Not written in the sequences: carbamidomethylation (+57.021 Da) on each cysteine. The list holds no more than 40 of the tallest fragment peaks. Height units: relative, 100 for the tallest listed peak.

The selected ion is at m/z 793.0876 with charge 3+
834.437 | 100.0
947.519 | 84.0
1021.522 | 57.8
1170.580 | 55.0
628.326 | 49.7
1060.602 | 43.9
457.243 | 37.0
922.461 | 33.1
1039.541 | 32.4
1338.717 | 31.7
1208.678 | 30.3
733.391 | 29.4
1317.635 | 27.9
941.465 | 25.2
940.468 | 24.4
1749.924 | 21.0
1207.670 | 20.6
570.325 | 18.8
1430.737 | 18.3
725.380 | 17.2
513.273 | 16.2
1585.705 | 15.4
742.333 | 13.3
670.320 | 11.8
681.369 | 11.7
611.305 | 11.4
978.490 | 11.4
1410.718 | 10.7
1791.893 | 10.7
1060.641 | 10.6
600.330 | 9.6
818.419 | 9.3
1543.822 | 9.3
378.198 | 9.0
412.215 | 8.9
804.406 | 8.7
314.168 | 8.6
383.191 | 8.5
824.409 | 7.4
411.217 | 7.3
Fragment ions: 457.243 y3 +YFK; 570.325 y4 +I; 733.391 y5 +Y; 834.437 y6 +T; 947.519 y7 +L; 1060.602 y8 +L; 1207.670 y9 +F; 1338.717 y10 +M; 1749.924 y14; 314.168 b3 +VVD; 628.326 b6 +SLN; 725.380 b7 +P; 940.468 b9 +NT; 1039.541 b10 +V; 1170.580 b11 +M; 1317.635 b12 +F; 1430.737 b13 +L; 1543.822 b14 +L; 818.419 y13-NH3^2; 383.191 b4-H2O; 611.305 b6-NH3; 922.461 b9-H2O; 1021.522 b10-H2O; 600.330 a6; 378.198 internal LTY; 412.215 internal SLNP; 941.465 b9 M+1; 1208.678 y9 M+1
Best candidate: VVDSLNPNTVMFLLTYIYFK
How sure: 99%
Calculated mass: 2376.2439 Da
Bond coverage: 12 of 19
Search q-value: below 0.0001
Protein: Thyroxine-binding globulin (LOC109063184, A0A8C1XCG6)
Protein positions: 181-200
Measured neutral mass: 2376.241 Da
Order taken from the database: V1-D3, S4-N6, N8-T9, Y18-K20

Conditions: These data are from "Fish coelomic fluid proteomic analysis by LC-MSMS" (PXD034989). The digest was prepared with trypsin. The instrument used was timsTOF Pro.